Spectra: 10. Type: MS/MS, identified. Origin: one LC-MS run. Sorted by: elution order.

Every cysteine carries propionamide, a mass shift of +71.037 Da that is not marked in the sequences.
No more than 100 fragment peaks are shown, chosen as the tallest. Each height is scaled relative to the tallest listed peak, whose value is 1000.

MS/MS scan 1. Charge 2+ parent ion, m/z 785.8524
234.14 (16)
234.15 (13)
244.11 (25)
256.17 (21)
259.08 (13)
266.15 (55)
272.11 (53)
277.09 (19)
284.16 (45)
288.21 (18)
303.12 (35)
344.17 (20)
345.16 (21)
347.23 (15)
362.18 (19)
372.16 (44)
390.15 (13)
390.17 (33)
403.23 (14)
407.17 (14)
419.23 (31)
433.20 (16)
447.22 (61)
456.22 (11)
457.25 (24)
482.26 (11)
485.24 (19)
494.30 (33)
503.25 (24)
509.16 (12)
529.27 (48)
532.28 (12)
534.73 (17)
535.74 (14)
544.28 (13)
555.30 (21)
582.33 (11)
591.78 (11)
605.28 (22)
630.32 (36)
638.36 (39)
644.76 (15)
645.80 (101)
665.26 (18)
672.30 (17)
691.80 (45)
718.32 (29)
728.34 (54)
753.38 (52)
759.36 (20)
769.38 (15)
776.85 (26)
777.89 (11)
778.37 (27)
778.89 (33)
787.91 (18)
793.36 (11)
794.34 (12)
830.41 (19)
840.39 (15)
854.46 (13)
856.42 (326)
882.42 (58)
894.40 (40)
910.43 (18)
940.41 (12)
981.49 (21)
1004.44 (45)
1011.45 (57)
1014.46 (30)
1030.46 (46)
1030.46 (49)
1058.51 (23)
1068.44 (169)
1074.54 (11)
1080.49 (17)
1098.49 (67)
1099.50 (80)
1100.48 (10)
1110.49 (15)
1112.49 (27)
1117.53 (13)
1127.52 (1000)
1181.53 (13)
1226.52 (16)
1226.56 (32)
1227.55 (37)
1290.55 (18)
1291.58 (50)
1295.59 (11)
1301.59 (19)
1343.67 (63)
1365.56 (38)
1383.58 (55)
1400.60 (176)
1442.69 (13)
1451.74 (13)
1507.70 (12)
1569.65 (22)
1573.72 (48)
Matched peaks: 259.08 b2-H2O, 277.09 b2, 288.21 y2, 372.16 b3-H2O, 390.17 b3, 403.23 y3, 485.24 b4-H2O, 503.25 b4, 532.28 y4, 534.73 y8++, 776.85 prec-H2O++, 793.36 y6, 830.41 y7-CH4SO, 894.40 y7, 1004.44 y8-CH4SO, 1068.44 y8, 1117.53 y9-CH4SO, 1181.53 y9
Suggested sequence: EM(+15.99)LICTNM(+15.99)EDLR
How sure: 90%
Theoretical neutral mass: 1569.6837 Da
Residues whose order the peaks leave open: E1-M2, N7-M8, L11-R12

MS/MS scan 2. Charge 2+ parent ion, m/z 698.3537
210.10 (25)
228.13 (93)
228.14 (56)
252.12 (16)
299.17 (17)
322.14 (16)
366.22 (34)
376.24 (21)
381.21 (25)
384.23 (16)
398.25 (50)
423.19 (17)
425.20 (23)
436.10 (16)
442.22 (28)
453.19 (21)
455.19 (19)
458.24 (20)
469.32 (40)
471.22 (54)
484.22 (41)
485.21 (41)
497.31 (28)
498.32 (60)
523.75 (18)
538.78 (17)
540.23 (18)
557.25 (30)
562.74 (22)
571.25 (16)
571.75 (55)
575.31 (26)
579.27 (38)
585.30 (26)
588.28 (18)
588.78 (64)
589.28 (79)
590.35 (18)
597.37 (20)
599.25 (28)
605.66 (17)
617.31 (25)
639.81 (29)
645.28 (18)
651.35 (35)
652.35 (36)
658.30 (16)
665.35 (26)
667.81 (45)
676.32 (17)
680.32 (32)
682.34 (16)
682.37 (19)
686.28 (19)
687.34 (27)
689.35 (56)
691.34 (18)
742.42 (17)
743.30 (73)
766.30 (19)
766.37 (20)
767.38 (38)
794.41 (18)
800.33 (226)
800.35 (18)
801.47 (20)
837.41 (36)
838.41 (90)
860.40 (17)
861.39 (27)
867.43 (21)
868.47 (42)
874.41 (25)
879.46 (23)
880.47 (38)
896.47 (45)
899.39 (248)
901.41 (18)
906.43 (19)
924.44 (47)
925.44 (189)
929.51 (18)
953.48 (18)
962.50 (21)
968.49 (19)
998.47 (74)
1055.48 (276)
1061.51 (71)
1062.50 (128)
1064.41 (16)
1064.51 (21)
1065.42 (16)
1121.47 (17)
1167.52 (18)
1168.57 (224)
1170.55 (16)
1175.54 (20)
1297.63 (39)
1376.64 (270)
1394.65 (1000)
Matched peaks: 228.13 b2, 299.17 internal QIG, 381.21 b4-NH3, 398.25 b4, 469.32 a5, 484.22 y3, 497.31 b5, 599.25 y4, 639.81 y12-H2O++, 686.28 y5, 689.35 prec-H2O++, 743.30 y6, 800.33 y7, 899.39 y8, 998.47 y9, 1055.48 y10, 1168.57 y11
Suggested sequence: VQIGVVGGSDYCK
How sure: 99%
Theoretical neutral mass: 1394.6864 Da
Residues whose order the peaks leave open: V1-Q2, Y11-K13

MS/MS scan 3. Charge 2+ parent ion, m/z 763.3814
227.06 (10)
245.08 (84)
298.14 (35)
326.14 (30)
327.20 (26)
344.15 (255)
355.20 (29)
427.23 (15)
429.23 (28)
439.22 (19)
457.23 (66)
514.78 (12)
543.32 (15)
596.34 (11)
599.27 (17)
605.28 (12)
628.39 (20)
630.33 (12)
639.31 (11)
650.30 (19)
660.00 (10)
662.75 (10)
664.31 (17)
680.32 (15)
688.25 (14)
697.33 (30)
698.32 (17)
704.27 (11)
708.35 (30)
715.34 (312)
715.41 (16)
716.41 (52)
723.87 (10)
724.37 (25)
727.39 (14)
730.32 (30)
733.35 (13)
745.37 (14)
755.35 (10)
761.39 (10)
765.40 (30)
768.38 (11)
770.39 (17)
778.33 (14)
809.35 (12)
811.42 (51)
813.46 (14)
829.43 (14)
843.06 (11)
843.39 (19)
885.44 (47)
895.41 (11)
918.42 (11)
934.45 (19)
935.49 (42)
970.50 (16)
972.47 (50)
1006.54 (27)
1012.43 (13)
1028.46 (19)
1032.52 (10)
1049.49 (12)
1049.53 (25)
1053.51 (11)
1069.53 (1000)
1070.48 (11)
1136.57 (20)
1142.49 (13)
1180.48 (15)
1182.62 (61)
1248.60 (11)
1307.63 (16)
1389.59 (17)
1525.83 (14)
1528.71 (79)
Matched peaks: 227.06 b2-H2O, 245.08 b2, 326.14 b3-H2O, 344.15 b3, 355.20 internal IPSG, 429.23 a4, 439.22 b4-H2O, 457.23 b4, 680.32 b7-H2O, 697.33 y6-H2O, 698.32 y6-NH3, 715.34 y6, 811.42 b8, 885.44 y8, 972.47 y9, 1069.53 y10, 1182.62 y11
Suggested sequence: EDVIPSGIPQAEDR
How sure: 90%
Theoretical neutral mass: 1524.7420 Da
Residues whose order the peaks leave open: E1-D2, G7-I8, P9-R14
Looks chimeric with: CTIEAGYPGVLSSR, 2+, precursor 762.39. Ions: 715.41 y7, 809.35 b7, 935.49 y9, 1006.54 y10

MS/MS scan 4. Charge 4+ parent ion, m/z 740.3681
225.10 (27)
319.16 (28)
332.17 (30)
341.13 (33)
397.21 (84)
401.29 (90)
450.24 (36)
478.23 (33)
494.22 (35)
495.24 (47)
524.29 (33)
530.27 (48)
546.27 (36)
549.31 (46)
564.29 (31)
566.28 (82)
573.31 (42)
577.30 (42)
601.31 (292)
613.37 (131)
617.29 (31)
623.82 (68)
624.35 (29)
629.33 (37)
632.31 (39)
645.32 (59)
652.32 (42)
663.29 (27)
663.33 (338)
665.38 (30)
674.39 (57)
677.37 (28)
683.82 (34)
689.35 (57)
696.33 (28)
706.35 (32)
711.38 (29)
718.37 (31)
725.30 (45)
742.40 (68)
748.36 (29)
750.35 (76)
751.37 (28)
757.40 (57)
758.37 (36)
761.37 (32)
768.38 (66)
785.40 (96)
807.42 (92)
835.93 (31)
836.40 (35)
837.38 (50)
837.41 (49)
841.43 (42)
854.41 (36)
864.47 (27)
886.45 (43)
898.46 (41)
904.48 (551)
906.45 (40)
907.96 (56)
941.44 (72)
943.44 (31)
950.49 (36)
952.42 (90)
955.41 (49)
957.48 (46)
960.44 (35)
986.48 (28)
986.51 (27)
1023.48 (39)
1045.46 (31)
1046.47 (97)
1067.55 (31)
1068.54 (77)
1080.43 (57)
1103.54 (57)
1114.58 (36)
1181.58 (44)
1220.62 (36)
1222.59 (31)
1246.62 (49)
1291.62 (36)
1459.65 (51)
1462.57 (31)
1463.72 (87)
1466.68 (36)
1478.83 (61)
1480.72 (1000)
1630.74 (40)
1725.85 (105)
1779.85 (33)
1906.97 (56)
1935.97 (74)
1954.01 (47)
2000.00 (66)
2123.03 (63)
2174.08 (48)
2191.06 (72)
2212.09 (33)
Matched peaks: 332.17 y7++, 397.21 internal PIAD, 495.24 y5, 530.27 b4, 566.28 y6, 573.31 a5, 601.31 b5, 617.29 y13++, 645.32 y7-H2O, 663.33 y7, 750.35 y8, 757.40 a7, 768.38 b7-NH3, 785.40 b7, 837.38 y9, 854.41 b16-H2O++, 898.46 y19-H2O++, 941.44 b8-H2O, 952.42 y10, 1023.48 y11, 1046.47 b9, 1725.85 b16, 1935.97 b18, 2000.00 y21, 2174.08 y22, 2191.06 b21-H2O
Suggested sequence: RFPEAPSCSVSISHVGPIADSSPASSSSK
How sure: 90%
Theoretical neutral mass: 2957.4189 Da
Residues whose order the peaks leave open: R1-E4, P6-S7, V10-G16, P17-I18, S25-K29

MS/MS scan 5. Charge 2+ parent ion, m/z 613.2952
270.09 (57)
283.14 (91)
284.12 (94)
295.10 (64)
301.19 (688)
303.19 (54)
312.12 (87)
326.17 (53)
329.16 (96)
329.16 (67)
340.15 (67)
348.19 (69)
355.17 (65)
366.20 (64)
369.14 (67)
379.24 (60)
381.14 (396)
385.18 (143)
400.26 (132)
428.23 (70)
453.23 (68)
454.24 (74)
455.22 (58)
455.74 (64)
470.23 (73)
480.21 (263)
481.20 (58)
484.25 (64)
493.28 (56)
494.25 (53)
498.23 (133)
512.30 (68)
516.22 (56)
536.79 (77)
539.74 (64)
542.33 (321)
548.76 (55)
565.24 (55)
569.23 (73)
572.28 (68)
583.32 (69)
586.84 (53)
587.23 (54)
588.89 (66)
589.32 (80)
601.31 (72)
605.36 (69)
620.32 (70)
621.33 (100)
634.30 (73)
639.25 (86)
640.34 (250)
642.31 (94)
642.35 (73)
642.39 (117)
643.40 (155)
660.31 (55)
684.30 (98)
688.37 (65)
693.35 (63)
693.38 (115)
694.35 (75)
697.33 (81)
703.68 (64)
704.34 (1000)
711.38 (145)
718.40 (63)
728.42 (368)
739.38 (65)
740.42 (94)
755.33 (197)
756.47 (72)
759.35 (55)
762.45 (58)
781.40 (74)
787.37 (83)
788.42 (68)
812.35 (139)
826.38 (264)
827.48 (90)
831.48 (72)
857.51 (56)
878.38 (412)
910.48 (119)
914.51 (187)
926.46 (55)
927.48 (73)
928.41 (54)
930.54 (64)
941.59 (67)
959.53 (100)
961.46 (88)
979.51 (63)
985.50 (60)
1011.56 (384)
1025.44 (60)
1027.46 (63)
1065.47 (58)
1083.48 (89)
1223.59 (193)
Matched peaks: 348.19 b3, 640.34 y6-CH4SO, 704.34 y6, 878.38 y7, 961.46 y8-CH4SO, 1025.44 y8
Suggested sequence: SLFCPLDM(+15.99)GR
How sure: 90%
Theoretical neutral mass: 1224.5631 Da
Residues whose order the peaks leave open: S1-L2, P5-R10

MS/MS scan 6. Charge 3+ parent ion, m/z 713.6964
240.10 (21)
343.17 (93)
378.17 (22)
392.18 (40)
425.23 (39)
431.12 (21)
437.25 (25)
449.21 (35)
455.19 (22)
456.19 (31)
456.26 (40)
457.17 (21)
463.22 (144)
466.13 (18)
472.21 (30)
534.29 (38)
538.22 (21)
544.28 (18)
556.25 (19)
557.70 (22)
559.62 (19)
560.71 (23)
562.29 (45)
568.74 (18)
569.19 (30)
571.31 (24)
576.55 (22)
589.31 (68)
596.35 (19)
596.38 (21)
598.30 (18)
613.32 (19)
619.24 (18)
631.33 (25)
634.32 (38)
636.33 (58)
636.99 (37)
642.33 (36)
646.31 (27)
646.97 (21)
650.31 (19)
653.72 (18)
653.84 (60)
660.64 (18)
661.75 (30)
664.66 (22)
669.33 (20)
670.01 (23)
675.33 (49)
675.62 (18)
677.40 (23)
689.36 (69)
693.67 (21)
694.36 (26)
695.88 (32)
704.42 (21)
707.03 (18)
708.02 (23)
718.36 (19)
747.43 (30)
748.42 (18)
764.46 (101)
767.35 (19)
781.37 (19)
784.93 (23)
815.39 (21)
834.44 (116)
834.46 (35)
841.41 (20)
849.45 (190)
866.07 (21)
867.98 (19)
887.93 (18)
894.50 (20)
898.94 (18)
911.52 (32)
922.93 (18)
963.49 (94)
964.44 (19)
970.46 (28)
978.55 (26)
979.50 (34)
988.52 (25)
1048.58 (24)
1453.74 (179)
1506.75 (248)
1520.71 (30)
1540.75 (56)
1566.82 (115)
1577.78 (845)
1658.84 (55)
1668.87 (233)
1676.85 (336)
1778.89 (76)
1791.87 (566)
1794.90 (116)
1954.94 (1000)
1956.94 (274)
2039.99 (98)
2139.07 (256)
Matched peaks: 378.17 internal YDV, 392.18 internal LYD, 449.21 internal YDVA, 456.26 y8++, 463.22 b4, 534.29 a5, 544.28 b5-H2O, 562.29 b5, 589.31 y10++, 596.35 y5, 653.84 y11++, 689.36 y12++, 708.02 prec-NH3+++, 747.43 y7-NH3, 764.46 y7, 815.39 b8-H2O, 887.93 y16-NH3++, 894.50 y8-NH3, 911.52 y8, 1048.58 y9, 1506.75 y13, 1577.78 y14, 1658.84 y15-H2O, 1676.85 y15, 1791.87 y16, 1954.94 y17, 2139.07 prec
Suggested sequence: ALYDVAEAEEHFPAPARPR
How sure: 99%
Theoretical neutral mass: 2138.0545 Da
Residues whose order the peaks leave open: A1-L2, P13-A14, P15-R19

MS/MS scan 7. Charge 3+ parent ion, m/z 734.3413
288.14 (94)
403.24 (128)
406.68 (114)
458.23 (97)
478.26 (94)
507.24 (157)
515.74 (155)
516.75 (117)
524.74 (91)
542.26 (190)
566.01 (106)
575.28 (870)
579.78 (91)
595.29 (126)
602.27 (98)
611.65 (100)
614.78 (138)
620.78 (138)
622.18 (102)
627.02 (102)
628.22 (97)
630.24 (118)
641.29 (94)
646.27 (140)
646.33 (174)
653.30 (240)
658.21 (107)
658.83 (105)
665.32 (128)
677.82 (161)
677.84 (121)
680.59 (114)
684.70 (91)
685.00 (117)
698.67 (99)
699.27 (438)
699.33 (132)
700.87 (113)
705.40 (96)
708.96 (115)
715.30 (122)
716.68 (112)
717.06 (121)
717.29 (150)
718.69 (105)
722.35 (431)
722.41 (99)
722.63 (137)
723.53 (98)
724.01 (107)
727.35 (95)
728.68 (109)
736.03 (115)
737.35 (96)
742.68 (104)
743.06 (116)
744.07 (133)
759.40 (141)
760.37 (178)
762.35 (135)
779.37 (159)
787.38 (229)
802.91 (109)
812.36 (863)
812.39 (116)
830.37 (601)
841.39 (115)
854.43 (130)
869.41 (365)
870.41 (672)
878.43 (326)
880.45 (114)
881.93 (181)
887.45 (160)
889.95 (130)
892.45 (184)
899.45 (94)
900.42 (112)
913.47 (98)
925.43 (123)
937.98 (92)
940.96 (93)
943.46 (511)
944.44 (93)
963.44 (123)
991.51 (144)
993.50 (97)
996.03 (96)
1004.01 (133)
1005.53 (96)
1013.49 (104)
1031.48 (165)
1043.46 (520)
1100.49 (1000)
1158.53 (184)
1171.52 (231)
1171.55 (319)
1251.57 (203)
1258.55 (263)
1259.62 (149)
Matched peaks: 288.14 y5++, 403.24 y3, 406.68 b9-H2O++, 515.74 b11++, 542.26 b12-H2O++, 575.28 y5, 579.78 b13++, 620.78 y11-H2O++, 630.24 b7, 677.82 y12-NH3++, 699.27 b8-H2O, 717.29 b8, 722.35 y6, 812.36 b9-H2O, 830.37 b9, 869.41 y7, 925.43 b10-H2O, 943.46 b10, 1043.46 y8, 1100.49 y9, 1158.53 b13, 1171.52 y10, 1258.55 y11
Suggested sequence: SHSGSSSSLLSAGCFFGDEVR
How sure: 99%
Theoretical neutral mass: 2199.9855 Da
Residues whose order the peaks leave open: S1-S7, G17-D18, E19-R21

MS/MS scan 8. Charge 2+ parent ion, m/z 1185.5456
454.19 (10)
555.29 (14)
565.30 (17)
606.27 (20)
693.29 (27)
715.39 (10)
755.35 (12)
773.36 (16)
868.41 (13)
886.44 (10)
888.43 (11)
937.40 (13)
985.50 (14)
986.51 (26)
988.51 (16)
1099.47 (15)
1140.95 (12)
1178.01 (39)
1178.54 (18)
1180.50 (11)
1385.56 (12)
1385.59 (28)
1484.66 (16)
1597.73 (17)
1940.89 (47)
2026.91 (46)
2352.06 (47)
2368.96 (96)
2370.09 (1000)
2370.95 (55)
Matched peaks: 606.27 y5, 693.29 y6, 755.35 b7-H2O, 773.36 b7, 868.41 b8-H2O, 886.44 b8, 985.50 b9, 1099.47 y9, 1385.59 y12, 1484.66 y13, 1597.73 y14, 2026.91 y18, 2370.09 prec
Suggested sequence: LTESPCALVASQYGWSGNMER
How sure: 90%
Theoretical neutral mass: 2369.0780 Da
Residues whose order the peaks leave open: L1-E3, S4-A7, A10-Q12, Y13-W15, G17-R21

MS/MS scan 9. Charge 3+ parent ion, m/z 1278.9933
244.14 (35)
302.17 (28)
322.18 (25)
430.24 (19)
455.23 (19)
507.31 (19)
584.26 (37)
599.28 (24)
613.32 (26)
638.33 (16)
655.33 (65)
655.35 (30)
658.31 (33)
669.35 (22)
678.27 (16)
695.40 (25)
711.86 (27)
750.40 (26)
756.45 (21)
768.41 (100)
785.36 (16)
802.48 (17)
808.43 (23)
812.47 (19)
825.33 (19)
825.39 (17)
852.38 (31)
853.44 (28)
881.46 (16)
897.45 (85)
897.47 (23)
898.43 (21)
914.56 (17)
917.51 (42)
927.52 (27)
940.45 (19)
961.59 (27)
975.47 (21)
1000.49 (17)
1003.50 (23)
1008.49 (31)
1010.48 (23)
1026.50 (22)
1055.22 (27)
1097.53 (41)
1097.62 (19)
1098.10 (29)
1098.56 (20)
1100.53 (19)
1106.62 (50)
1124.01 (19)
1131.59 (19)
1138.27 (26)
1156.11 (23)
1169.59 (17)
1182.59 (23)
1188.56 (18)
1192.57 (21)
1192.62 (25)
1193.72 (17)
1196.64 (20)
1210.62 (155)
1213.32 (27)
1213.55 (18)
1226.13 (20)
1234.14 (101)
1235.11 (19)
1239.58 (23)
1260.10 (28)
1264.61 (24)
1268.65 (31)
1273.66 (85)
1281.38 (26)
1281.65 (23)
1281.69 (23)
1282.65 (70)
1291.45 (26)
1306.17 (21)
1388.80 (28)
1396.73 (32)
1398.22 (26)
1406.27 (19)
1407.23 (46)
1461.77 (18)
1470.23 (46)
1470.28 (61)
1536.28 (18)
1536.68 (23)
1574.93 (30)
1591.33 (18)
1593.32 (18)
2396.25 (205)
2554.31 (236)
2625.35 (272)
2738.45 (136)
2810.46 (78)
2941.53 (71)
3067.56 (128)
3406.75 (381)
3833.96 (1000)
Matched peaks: 455.23 y4-NH3, 655.33 b6, 750.40 b7-H2O, 768.41 b7, 812.47 y7, 897.45 b8, 917.51 y17-NH3++, 1008.49 b9-H2O, 1026.50 b9, 1097.53 b10, 1097.62 y20++, 1192.62 b11-H2O, 1210.62 b11, 1234.14 y23++, 1268.65 y24-H2O++, 1281.65 b12, 1388.80 y13, 1396.73 y27-NH3++, 2396.25 y22, 2554.31 y24, 2625.35 y25, 2738.45 y26, 3067.56 y29, 3406.75 y32
Suggested sequence: VTLDPELEEALASASDTELYDLAAVLGVHNLLNNPK
How sure: 90%
Theoretical neutral mass: 3833.9575 Da
Residues whose order the peaks leave open: V1-D4, P5-E6, S15-D16, T17-A23, A24-H29, N30-K36

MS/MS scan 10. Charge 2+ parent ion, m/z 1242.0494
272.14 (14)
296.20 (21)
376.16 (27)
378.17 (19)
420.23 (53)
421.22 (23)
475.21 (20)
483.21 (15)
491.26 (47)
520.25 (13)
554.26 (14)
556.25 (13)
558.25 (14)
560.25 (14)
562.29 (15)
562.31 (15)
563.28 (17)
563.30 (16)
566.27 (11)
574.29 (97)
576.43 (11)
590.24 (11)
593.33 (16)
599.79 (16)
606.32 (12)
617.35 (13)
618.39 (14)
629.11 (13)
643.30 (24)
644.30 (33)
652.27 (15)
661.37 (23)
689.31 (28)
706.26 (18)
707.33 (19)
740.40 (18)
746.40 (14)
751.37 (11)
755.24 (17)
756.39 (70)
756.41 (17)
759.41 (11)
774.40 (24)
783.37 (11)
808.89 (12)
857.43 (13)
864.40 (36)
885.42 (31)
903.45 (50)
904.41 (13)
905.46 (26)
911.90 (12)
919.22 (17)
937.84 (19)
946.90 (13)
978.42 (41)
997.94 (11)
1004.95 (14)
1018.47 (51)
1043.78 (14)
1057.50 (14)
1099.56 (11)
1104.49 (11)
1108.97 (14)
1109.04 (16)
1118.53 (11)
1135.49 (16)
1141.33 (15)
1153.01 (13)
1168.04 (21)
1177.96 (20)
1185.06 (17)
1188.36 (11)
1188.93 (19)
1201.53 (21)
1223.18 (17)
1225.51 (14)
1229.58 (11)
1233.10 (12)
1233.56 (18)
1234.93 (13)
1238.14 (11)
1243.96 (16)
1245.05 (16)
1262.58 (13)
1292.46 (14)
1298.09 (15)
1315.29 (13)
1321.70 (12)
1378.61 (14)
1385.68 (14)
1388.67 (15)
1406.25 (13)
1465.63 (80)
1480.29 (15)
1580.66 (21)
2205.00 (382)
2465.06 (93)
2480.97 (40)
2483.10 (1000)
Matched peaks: 296.20 internal PVV, 420.23 y3, 475.21 b4, 491.26 y4, 562.29 y5, 574.29 b5, 643.30 b6-H2O, 756.39 b7-H2O, 774.40 b7, 885.42 b8-H2O, 903.45 b8, 911.90 y15++, 946.90 y16-NH3++, 978.42 y8, 1004.95 y17++, 1018.47 b9, 1233.56 prec-NH3++, 1262.58 b11, 1465.63 y12, 1580.66 y13, 2205.00 y19, 2483.10 prec
Suggested sequence: DYPVVSIEDPFDQDDWAAWSK
How sure: 99%
Theoretical neutral mass: 2482.0965 Da
Residues whose order the peaks leave open: D1-Y2, P3-V4, P10-F11, D12-Q13, D14-W16, W19-K21

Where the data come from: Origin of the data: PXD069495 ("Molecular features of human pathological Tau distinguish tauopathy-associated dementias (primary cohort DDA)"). Sample origin: Homo sapiens. Conditions of this sample: material: cerebral cortex; clinical group: chronic traumatic encephalopathy; extract: sarkosyl-insoluble fraction. Proteins were cut into peptides with trypsin. Mass spectrometer used: timsTOF Pro.